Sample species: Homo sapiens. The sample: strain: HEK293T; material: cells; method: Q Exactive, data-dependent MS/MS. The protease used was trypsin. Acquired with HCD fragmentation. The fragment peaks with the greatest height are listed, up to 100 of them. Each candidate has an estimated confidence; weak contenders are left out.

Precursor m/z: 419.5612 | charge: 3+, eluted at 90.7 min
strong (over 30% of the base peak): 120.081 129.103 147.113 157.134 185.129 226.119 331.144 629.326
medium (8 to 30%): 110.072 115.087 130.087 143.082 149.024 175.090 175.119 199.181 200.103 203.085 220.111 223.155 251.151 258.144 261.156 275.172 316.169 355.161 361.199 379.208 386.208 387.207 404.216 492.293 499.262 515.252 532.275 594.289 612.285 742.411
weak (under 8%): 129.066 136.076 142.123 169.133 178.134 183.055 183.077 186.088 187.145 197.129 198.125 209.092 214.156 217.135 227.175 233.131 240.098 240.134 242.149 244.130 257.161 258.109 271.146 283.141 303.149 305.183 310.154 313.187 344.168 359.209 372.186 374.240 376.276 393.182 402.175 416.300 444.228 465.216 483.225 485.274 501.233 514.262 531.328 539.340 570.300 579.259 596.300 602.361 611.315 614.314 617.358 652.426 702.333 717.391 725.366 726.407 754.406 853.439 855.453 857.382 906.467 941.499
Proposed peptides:
1. AIMAQLPQEQK	almost certain
Modifications: none
Elemental formula: C54H93N15O17S
Monoisotopic mass: 1255.6595 Da
Error: +1.8 ppm
Bond coverage: 9 of 10
Order not fixed by the main ion series: A1-I2
Annotated peaks:
- y1-H2O+, 129.103
- y1-NH3+, 130.087
- y1+, 147.113
- a2+, 157.134
- b2+, 185.129
- y2-H2O+, 257.161
- y2-NH3+, 258.144
- y2+, 275.172
- AQL internal, 313.187
- b3+, 316.169
- MAQ internal, 331.144
- PQE internal, 355.161
- a4+, 359.209
- y3-H2O+, 386.208
- b4+, 387.207
- y3+, 404.216
- IMAQ internal, 444.228
- y4-H2O+, 514.262
- y4-NH3+, 515.252
- y4+, 532.275
- y5+, 629.326
- y6+, 742.411
- y7-NH3+, 853.439
- y8+, 941.499